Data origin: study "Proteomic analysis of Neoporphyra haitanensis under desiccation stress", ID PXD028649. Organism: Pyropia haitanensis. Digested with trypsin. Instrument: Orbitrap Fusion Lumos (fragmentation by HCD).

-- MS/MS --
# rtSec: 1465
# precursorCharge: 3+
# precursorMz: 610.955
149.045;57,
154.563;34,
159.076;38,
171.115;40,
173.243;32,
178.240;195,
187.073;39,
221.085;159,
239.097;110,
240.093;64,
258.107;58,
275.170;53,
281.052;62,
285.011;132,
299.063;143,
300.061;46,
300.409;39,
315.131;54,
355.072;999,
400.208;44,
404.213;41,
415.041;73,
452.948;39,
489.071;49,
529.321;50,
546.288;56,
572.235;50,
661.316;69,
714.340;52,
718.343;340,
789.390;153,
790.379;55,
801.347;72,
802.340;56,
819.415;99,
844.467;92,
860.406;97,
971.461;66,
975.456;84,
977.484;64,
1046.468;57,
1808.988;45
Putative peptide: AVTGAAQDAADAAGDAAEGAK - almost certain
Mods: none | Calculated mass: 1829.8391 Da | Bond coverage: 10 of 20 | Observed mass: 1829.843 Da
Annotation: 171.115 is b2+ | 258.107 is internal-DAA | 275.170 is y3+ | 315.131 is internal-AQD | 404.213 is y4+ | 546.288 is y6+ | 661.316 is y7+ | 714.340 is b8+ | 718.343 is y8+ | 860.406 is y10+ | 971.461 is b11+ | 975.456 is y11+ | 1046.468 is y12+